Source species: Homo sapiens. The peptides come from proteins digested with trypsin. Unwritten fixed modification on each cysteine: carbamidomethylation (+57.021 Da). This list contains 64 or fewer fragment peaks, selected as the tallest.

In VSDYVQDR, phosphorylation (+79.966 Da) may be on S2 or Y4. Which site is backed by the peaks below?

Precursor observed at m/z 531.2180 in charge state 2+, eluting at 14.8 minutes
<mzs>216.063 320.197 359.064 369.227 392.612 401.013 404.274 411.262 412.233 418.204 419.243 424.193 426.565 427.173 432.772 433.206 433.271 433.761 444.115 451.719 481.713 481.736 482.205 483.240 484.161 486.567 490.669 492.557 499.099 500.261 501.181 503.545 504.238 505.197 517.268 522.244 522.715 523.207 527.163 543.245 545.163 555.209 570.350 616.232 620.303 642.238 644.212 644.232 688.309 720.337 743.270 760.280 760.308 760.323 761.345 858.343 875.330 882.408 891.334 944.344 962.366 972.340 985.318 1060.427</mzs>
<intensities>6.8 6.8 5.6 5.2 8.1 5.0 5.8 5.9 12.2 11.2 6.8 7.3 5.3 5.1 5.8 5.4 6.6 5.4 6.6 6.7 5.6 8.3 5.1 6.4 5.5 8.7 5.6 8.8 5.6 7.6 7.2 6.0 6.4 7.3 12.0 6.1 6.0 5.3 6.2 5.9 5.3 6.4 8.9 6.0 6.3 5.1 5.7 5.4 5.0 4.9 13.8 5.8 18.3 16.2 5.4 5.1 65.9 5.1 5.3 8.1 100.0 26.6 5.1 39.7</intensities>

The peptide is VSDY(ph)VQDR, with the modification on Y4. With the modification on Y4 there is a fit to y5 at 760.308 and y6 at 875.330; with it on S2 there is not.

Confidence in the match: 99%
Fragment annotation: 962.366 = y7, 875.330 = y6, 760.308 = y5, 743.270 = y5-NH3, 517.268 = y4, 418.204 = y3, 944.344 = y7-H2O, 616.232 = a5, 644.232 = b5, 545.163 = b4